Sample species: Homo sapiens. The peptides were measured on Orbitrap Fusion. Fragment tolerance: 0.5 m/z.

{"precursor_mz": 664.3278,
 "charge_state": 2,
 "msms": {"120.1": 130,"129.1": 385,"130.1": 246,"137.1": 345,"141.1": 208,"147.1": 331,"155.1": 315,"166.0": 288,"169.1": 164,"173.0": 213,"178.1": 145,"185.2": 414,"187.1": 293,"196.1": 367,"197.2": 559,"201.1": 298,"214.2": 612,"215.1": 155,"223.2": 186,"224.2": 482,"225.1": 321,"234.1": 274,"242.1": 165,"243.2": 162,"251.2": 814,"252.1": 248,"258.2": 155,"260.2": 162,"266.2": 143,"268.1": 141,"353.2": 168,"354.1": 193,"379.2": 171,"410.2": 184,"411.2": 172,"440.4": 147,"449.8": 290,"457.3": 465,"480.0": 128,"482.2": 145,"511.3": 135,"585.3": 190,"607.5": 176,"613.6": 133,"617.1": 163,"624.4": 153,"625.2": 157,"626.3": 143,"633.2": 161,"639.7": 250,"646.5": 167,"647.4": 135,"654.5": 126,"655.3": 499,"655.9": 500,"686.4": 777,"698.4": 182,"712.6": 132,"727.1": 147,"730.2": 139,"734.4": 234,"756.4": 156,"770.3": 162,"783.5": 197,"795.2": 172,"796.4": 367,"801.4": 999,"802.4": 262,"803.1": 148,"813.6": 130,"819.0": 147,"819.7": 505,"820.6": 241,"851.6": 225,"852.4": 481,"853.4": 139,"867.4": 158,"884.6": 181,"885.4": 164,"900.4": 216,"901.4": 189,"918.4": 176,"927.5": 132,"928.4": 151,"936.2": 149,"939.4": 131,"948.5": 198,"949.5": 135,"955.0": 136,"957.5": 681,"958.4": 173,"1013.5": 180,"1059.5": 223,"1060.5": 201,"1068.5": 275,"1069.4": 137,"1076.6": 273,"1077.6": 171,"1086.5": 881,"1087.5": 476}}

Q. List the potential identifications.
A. QLEGVDTQGTNR(+10)
Reliability: very strong, 99%

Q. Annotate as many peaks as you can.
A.
- y7, 801.4
- y10, 1086.5
- y6, 686.4
- y9, 957.5
- a2, 214.2
- precursor-H2O++, 655.3
- b2-H2O, 224.2
- y10 isotope, 1087.5
- y4, 457.3
- y1, 185.2
- y10-H2O, 1068.5
- y7 isotope, 802.4
- y8, 900.4
- b3-NH3, 354.1
- y5, 585.3
- b4-H2O, 410.2
- y9 isotope, 958.4
- b3-H2O, 353.2
- b2, 242.1
- b9, 928.4
- y10-H2O isotope, 1069.4

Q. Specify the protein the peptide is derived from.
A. Histone-lysine N-methyltransferase SETD1A (SETD1A, O15047), residues 1520 to 1531.